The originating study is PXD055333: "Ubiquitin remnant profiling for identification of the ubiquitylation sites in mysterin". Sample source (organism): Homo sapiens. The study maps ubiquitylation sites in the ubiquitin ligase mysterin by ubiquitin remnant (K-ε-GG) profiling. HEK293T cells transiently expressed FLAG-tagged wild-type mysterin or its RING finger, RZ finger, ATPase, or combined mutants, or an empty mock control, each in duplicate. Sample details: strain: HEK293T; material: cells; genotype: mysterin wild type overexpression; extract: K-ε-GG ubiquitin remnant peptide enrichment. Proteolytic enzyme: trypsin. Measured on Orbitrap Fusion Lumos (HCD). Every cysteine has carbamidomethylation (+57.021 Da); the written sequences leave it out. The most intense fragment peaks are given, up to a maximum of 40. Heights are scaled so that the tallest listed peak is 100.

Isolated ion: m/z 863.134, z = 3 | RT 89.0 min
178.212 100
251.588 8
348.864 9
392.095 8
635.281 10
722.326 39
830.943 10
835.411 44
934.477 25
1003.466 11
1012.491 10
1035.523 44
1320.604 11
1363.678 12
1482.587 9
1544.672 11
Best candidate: ITK(+114.04)LQNLDALTNLTVLSMQSNR
Estimated probability: 90%
Modifications: a diglycine remnant of ubiquitin on K3
Molecular formula: C109H191N33O37S
Monoisotopic mass: 2586.3799 Da
Matched intensity: 48%
Protein: Protein phosphatase 1 regulatory subunit 7 (PPP1R7, Q15435)
Residues: 220-241
Peak annotations:
178.212 100 unknown
251.588 8 unknown
348.864 9 unknown
392.095 8 unknown
635.281 10 y5
722.326 39 y6
830.943 10 unknown
835.411 44 y7
934.477 25 y8
1003.466 11 unknown
1012.491 10 unknown
1035.523 44 y9
1320.604 11 unknown
1363.678 12 y12
1482.587 9 unknown
1544.672 11 unknown